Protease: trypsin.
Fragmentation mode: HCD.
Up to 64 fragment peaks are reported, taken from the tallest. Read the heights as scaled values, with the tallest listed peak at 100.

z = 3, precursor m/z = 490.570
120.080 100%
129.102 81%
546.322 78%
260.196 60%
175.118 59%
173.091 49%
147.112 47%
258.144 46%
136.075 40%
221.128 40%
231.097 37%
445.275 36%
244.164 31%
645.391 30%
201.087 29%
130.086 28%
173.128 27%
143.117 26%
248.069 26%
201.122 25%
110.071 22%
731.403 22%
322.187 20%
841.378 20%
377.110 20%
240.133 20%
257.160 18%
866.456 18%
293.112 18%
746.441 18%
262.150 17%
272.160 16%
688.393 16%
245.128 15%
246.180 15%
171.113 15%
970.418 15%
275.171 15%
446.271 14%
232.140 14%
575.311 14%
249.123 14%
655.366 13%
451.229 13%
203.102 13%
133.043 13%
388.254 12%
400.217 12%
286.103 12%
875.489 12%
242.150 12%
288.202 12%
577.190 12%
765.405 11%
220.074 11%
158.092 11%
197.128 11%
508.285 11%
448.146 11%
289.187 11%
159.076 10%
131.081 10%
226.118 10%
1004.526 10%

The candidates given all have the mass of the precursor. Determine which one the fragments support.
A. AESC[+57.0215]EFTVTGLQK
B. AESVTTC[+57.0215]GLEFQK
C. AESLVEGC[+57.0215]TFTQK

Answer: A

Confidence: 99%
Ions assigned: imm. F = 120.08; y1-H2O = 129.10; y5 = 546.32; a2 = 173.09; y1 = 147.11; y2-NH3 = 258.14; y4 = 445.28; y6 = 645.39; b2 = 201.09; y1-NH3 = 130.09; internal ESC[+57.0215] = 377.11; y2-H2O = 257.16; y7 = 746.44; internal TGL = 272.16; y2 = 275.17; imm. C(cam) = 133.04; y3 = 388.25; internal TGLQ = 400.22; y8-H2O = 875.49; b5 = 577.19; b4 = 448.15